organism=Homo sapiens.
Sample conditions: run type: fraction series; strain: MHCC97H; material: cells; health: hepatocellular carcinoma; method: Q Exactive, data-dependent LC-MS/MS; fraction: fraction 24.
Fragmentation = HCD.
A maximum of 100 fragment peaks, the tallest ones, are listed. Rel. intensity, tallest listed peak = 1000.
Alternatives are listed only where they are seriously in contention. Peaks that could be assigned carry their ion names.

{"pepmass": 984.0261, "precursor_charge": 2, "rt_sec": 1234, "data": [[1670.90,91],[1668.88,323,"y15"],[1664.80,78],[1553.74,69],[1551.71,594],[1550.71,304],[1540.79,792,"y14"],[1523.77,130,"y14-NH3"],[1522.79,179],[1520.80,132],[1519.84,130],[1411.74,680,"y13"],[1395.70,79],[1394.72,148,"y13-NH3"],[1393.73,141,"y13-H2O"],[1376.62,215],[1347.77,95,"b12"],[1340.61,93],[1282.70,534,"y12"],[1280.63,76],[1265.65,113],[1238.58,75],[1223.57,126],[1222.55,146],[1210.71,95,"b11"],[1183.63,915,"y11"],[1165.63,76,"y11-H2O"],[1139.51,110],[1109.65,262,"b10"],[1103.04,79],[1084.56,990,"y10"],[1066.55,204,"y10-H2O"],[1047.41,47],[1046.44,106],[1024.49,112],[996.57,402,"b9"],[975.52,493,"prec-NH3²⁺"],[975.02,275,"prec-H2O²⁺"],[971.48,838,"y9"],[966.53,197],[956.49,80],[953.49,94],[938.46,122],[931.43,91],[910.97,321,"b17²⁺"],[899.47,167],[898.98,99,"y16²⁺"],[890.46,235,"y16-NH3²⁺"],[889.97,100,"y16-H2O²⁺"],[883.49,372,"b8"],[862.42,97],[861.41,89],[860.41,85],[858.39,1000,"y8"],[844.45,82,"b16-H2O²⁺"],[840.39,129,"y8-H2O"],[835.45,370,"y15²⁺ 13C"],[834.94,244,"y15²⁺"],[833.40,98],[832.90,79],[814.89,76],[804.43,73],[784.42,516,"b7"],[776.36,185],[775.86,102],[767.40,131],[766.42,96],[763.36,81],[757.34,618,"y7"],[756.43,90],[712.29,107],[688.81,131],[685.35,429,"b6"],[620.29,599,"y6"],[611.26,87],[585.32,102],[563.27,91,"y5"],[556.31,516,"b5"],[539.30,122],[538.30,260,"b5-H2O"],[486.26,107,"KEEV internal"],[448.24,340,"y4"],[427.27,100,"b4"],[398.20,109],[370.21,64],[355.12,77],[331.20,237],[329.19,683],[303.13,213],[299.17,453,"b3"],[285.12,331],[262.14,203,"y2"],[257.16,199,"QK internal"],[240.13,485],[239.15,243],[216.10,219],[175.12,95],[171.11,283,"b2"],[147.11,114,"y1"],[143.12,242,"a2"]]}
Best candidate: GLQKEEVVLLTHGDSVDK - confident
Calculated monoisotopic mass: 1966.0371 Da
Backbone bonds with an ion: 15 of 17
Source protein: GMP synthase [glutamine-hydrolyzing] (GMPS, P49915)
Organism: Homo sapiens
Observed mass: 1966.038 Da
Order not shown by the fragments: G1-L2, S15-V16